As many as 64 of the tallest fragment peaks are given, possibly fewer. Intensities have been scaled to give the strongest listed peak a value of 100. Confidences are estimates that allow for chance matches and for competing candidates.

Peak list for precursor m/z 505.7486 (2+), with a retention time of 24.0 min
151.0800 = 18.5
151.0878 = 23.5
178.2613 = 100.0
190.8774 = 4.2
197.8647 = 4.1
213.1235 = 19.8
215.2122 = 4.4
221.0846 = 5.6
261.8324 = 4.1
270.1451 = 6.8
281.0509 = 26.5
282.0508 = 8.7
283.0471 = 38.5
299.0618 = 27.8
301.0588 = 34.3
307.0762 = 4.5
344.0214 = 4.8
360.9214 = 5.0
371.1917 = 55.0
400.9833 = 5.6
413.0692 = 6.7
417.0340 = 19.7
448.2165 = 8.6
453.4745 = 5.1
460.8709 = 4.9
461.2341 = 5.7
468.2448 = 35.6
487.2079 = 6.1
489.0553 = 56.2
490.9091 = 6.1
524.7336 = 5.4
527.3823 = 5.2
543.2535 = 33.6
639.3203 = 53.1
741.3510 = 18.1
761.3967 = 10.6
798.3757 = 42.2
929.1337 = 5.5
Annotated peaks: 213.1235 y2 | 270.1451 y3 | 371.1917 y4 | 448.2165 b8^2+ | 468.2448 y5 | 543.2535 b4 | 741.3510 b6 | 798.3757 b7
Proposed peptides:
1) REEQPTGPP (confident, 99%)
Elemental formula: C42H67N13O16
Monoisotopic mass: 1009.4829 Da
Explained intensity: 30%
Backbone bonds with an ion: 5 of 8
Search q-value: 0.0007
From protein: OTU domain-containing protein 7B (OTUD7B, Q6GQQ9)
Residues: 672-680
Protein's organism: Homo sapiens
Precursor neutral mass: 1009.483 Da
Order not shown by the fragments: R1-Q4

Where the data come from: The biological source of the sample is Homo sapiens. Was there a digestion step? No, the peptides were measured without protease treatment. MS2 spectra: CID, acquired on Orbitrap Fusion Lumos.